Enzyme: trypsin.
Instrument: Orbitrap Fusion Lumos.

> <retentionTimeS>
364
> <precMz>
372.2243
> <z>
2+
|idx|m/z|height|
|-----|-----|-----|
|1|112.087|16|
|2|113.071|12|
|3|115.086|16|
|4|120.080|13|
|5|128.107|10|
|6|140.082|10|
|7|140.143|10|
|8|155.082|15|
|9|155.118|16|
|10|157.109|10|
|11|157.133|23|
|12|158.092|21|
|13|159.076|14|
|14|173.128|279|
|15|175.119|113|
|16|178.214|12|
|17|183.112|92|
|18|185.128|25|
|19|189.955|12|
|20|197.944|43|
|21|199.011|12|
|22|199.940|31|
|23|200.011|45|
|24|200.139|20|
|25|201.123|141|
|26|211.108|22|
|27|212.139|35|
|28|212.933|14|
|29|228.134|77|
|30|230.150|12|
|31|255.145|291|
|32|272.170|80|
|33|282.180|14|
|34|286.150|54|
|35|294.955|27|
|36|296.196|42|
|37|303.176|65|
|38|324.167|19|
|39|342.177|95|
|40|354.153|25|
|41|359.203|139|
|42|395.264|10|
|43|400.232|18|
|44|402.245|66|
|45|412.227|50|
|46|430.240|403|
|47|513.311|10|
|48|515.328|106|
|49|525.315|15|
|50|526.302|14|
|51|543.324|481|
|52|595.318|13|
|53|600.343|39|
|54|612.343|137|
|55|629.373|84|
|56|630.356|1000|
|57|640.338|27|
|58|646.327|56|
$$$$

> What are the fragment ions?
- y1 +R, 175.119
- y2 +P, 272.170
- y3 +S, 359.203
- y4 +A, 430.240
- y5 +L, 543.324
- y6 +S, 630.356
- b2 +IS, 201.123
- y1-H2O, 157.109
- y1-NH3, 158.092
- y2-NH3, 255.145
- y3-NH3, 342.177
- y4-H2O, 412.227
- y5-H2O, 525.315
- y5-NH3, 526.302
- y6-H2O, 612.343
- b2-H2O, 183.112
- b3-H2O, 296.196
- a2, 173.128
- internal LA-CO, 157.133
- internal AS, 159.076
- internal LA, 185.128
- immonium R-NH3, 112.087

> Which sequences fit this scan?
1. ISLASPR - 85%
2. LSLASPR - 15%
Mass alone cannot separate the I and L versions.

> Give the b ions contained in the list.
b2.

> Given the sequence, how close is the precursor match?
The computed m/z is 372.2241; the error is therefore +0.4 ppm.

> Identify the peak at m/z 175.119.
m/z 175.119: y1, the last residue (R), charge 1+.

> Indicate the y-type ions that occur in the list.
y1, y2, y3, y4, y5 and y6.